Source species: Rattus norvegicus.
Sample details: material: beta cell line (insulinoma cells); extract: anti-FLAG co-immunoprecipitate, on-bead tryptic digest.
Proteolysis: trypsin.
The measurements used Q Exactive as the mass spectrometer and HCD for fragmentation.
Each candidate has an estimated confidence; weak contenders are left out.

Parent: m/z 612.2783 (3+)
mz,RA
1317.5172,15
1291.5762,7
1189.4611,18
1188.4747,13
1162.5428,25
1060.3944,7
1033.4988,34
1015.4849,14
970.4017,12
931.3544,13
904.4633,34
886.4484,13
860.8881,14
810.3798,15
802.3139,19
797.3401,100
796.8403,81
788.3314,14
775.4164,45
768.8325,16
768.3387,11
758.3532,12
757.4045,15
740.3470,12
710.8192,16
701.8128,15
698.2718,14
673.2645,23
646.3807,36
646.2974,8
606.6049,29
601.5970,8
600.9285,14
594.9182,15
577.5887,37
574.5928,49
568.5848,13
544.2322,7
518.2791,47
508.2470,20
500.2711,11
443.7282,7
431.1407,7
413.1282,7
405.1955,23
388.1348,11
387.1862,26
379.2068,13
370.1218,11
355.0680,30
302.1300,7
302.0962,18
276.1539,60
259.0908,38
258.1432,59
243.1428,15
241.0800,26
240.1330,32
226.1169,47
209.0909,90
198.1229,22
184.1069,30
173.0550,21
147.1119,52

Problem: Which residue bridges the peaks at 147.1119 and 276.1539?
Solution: The match is glutamate (E): gap 129.0420, residue mass 129.0426.

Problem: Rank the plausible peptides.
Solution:
1) NKGDEEEEEEKLEEK (confidence 0.99)

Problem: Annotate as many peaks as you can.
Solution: 797.34 y13(2+) 13C | 796.84 y13(2+) | 276.15 y2 | 258.14 y2-H2O | 147.11 y1 | 518.28 y4 | 226.12 b2-NH3 | 775.42 y6 | 259.09 int. EE | 646.38 y5 | 1033.50 y8 | 904.46 y7 | 606.60 precursor-NH3(3+) | 241.08 int. EE-H2O | 387.19 y3-H2O | 1162.54 y9 | 405.20 y3 | 673.26 b6 | 173.06 int. GD | 508.25 y8-H2O(2+) | 802.31 b7 | 1189.46 b10 | 302.10 int. GDE | 710.82 y11(2+) | 701.81 y11-H2O(2+) | 243.14 b2 | 757.40 y6-H2O | 1317.52 b11 | 1015.48 y8-H2O | 788.33 y13-NH3(2+) | 860.89 y14(2+) | 379.21 y6-H2O(2+) | 886.45 y7-H2O | 931.35 b8 | 768.34 y12(2+) | 500.27 y4-H2O | 370.12 int. EEE-H2O | 388.13 int. EEE | 646.30 y10(2+) | 544.23 b5 | 1291.58 y10 | 443.73 y7-H2O(2+) | 431.14 int. GDEE | 1060.39 b9

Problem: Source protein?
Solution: Calnexin (Canx, P35565), residues 536 to 550.